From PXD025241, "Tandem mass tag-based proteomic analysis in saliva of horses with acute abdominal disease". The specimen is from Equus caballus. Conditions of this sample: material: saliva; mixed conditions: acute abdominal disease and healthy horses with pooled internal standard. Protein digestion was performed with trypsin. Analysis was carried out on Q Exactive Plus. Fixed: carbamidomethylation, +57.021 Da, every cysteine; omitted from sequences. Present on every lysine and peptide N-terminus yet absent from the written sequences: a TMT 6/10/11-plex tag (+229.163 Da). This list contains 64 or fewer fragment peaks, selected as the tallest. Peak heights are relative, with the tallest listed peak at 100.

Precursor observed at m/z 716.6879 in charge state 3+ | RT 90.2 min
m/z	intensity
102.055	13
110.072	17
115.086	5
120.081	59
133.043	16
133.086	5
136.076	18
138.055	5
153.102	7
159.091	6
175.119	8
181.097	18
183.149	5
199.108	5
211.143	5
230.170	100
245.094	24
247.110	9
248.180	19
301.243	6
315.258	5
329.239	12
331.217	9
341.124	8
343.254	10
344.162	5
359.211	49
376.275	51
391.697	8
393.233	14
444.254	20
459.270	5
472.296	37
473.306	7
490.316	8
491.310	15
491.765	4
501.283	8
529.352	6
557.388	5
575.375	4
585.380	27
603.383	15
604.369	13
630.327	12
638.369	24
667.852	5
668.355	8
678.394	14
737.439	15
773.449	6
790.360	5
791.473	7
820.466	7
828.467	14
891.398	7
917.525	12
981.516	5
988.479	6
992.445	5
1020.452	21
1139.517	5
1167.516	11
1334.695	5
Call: VN(deam)GECTEFPM(ox)VFDK, probability 0.90; VN(deam)GECTEFP(ox)MVFDK, probability 0.05
Mods: deamidation on N2 and oxidation on M10; Chemical formula: C89[13C]8H148N18[15N]2O30S2; Cleavages seen: 11 of 13; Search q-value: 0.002; Protein's organism: Equus caballus; Neutral mass: 2147.042 Da; Order not shown by the fragments: N2-G3, P9-M10
Annotation (best match): 230.170 cleaved tag, 120.081 imm(F), 376.275 y1, 638.369 y3, 1020.452 b7, 133.043 imm(C(cam)), 491.310 y2, 737.439 y4, 102.055 imm(E), 917.525 y6-64, 630.327 b4, 329.239 b1, 1167.516 b8, 501.283 b3, 891.398 b6, 301.243 a1, 344.162 internal-PM(ox)V, 790.360 b5, 981.516 y6, 1139.517 a8